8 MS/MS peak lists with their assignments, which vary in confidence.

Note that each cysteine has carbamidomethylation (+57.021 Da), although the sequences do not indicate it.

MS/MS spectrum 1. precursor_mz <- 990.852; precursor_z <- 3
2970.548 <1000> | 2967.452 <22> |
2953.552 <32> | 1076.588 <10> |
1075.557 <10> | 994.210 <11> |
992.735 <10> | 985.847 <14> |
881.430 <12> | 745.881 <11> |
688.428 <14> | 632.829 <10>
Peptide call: EKYLTWASRQEPSQGTTTFAVTSILR, weak
Marked peaks: 688.43 [y6], 881.43 [b15^2+], 1075.56 [y20^2+], 2970.55 [parent]

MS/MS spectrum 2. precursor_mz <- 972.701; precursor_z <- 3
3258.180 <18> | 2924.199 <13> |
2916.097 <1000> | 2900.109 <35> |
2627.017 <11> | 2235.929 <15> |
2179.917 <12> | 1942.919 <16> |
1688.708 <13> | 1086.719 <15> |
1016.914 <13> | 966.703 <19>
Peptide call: CECDDGFTGADCGELKCPNGCSGHGR, weak
Marked peaks: 966.70 [parent-H2O^3+], 1016.91 [y19^2+], 1688.71 [y15], 2179.92 [y20], 2627.02 [y24], 2916.10 [parent]

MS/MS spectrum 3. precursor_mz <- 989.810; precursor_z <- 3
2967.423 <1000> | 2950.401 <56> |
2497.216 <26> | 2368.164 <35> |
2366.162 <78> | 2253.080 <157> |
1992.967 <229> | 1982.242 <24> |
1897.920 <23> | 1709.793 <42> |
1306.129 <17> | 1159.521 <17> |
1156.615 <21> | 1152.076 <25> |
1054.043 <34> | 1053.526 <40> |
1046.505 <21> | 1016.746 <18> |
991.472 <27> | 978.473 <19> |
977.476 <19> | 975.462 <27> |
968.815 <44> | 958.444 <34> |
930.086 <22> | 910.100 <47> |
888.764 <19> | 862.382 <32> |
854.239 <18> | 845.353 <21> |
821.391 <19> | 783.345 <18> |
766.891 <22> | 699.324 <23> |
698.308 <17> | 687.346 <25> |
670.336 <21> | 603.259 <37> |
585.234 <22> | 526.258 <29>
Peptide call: LENNMLM[+15.9949]LPSVRPQDAGTYVCTATNR, strong
Share of listed intensity explained: 72%
Marked peaks: 585.23 [b5-NH3], 821.39 [y7], 845.35 [b7-NH3], 862.38 [b7], 958.44 [b8-NH3], 975.46 [b8], 1053.53 [y19^2+], 1306.13 [y23^2+], 1709.79 [y15], 1992.97 [y18], 2253.08 [y20], 2366.16 [y21], 2497.22 [y22], 2967.42 [parent]

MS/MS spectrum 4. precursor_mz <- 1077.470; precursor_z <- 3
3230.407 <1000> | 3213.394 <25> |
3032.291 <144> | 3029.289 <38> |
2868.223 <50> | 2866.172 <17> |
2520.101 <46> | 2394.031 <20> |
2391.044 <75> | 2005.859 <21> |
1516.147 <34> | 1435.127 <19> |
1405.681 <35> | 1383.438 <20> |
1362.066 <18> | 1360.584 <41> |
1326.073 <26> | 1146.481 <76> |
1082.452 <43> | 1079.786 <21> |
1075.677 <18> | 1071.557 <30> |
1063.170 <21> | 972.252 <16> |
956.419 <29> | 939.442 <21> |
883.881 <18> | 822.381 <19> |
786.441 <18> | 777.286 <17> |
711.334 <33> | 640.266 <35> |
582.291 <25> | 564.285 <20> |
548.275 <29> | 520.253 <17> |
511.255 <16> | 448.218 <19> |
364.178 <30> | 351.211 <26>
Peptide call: TVYFAEEVQCEGNSFHKSCFLCMVCK, weak
Marked peaks: 511.26 [b4], 564.29 [b5-H2O], 582.29 [b5], 711.33 [b6], 822.38 [b7-H2O], 939.44 [b8], 1082.45 [y17^2+], 1146.48 [y18^2+], 1360.58 [y22^2+], 2391.04 [y19], 2520.10 [y20], 3230.41 [parent]

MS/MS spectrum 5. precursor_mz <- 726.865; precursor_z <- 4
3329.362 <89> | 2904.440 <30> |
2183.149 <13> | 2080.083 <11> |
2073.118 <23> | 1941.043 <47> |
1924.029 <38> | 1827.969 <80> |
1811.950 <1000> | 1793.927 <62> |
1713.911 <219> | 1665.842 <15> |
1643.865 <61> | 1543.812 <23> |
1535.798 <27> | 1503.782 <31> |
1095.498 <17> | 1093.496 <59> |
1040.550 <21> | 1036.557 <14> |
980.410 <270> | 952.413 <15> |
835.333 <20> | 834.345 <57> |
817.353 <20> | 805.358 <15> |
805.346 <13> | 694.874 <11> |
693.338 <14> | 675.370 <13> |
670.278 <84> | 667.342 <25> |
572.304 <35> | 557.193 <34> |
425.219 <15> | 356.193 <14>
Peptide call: VHCCLYFIPATGHSLRPLDIEFMK, strong
Share of listed intensity explained: 67%
Marked peaks: 425.22 [y3], 557.19 [b4], 572.30 [y15^3+], 667.34 [y5], 670.28 [b5], 952.41 [a7], 980.41 [b7], 1036.56 [y18^2+], 1093.50 [b8], 1643.87 [y14], 1793.93 [y16-H2O], 1811.95 [y16], 2904.44 [parent]

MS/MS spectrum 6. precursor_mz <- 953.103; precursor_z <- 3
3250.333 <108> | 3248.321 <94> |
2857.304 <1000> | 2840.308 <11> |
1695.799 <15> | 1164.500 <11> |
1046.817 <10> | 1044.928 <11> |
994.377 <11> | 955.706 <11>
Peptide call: LVTDLTKVHTECCHGDLLECADDR, weak
Marked peaks: 994.38 [y16^2+], 2857.30 [parent]

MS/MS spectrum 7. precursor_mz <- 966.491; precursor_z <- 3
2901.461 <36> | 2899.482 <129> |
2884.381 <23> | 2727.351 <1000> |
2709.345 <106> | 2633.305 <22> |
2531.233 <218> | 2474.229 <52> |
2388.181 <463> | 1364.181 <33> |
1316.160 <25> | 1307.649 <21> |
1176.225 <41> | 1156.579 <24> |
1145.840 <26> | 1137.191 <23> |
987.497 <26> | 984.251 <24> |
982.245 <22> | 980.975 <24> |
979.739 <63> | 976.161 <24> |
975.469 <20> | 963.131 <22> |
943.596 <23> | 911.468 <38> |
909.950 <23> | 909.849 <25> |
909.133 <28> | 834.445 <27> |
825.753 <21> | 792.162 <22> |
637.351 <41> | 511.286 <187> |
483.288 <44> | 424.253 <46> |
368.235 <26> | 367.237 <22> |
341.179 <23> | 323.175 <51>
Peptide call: GLPVGSPPESIISPHHTSEDSELIAEAK, weak
Marked peaks: 367.24 [b4], 424.25 [b5], 511.29 [b6], 834.45 [b9], 1364.18 [y26^2+], 2474.23 [y23], 2531.23 [y24], 2709.35 [y26-H2O], 2727.35 [y26]

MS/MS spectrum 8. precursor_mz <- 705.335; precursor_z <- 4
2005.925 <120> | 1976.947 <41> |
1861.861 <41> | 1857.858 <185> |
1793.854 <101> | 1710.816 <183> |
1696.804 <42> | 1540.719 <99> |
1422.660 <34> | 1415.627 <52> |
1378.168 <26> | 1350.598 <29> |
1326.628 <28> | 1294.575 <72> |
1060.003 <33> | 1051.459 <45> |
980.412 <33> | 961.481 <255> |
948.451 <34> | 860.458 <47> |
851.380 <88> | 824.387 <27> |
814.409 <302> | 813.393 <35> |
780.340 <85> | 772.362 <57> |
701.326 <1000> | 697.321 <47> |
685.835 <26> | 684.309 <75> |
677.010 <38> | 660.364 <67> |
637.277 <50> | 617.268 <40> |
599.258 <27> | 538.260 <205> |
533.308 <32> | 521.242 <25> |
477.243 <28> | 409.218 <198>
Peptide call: DVCKNYAEAKDVFLGM[+15.9949]FLYEYAR, very strong
Share of listed intensity explained: 78%
Marked peaks: 409.22 [y3], 477.24 [int KNYA], 521.24 [y4-NH3], 538.26 [y4], 599.26 [b5-H2O], 617.27 [b5], 684.31 [y5-NH3], 697.32 [b12^2+], 701.33 [y5], 780.34 [b6], 814.41 [y6], 851.38 [b7], 961.48 [y7], 980.41 [b8], 1051.46 [b9], 1294.58 [b11], 1540.72 [b13], 1710.82 [b15], 1793.85 [b16-CH4SO], 1857.86 [b16]

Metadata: Sampled organism(s): Homo sapiens. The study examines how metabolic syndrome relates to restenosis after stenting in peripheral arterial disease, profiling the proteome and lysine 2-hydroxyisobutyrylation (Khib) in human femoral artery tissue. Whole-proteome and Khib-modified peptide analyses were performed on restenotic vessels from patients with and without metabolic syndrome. Digestion protease: trypsin. Spectra were acquired on timsTOF Pro. Peaks come from MaxQuant's processed lists, in which most multiply charged fragments are given as 1+.